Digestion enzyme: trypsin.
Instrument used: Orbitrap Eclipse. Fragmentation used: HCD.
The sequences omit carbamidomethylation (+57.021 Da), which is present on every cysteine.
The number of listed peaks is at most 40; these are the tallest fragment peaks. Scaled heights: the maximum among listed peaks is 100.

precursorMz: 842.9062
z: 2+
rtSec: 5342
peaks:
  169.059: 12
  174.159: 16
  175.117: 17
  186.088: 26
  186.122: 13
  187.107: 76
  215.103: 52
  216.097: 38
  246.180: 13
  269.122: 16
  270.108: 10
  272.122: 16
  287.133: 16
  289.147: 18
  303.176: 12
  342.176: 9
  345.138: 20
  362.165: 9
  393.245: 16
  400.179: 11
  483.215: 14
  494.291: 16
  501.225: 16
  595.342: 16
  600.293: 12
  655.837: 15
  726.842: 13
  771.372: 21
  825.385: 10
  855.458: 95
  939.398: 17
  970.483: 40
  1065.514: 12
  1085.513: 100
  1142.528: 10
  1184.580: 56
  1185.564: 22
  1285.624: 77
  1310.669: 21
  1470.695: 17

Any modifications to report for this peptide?
No modifications to list.

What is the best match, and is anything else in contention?
1. DVGQTVDDPYTTFVK, 99%

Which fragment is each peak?
  246.180 y2+ +VK
  393.245 y3+ +F
  494.291 y4+ +T
  595.342 y5+ +T
  855.458 y7+ +PY
  970.483 y8+ +D
  1085.513 y9+ +D
  1184.580 y10+ +V
  1285.624 y11+ +T
  1470.695 y13+ +GQ
  215.103 b2+ +DV
  272.122 b3+ +G
  400.179 b4+ +Q
  501.225 b5+ +T
  600.293 b6+ +V
  726.842 y13-H2O++
  483.215 b5-H2O+
  187.107 a2+
  186.088 int(GQ)
  269.122 int(GQT-H2O)
  287.133 int(GQT)

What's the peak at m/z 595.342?
m/z 595.342, ion y5+, the last 5 residues (TTFVK), charge 1+.

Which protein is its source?
Cofilin 1, non-muscle (Cfl1, A0A8C2MXJ7), residues 60 to 74.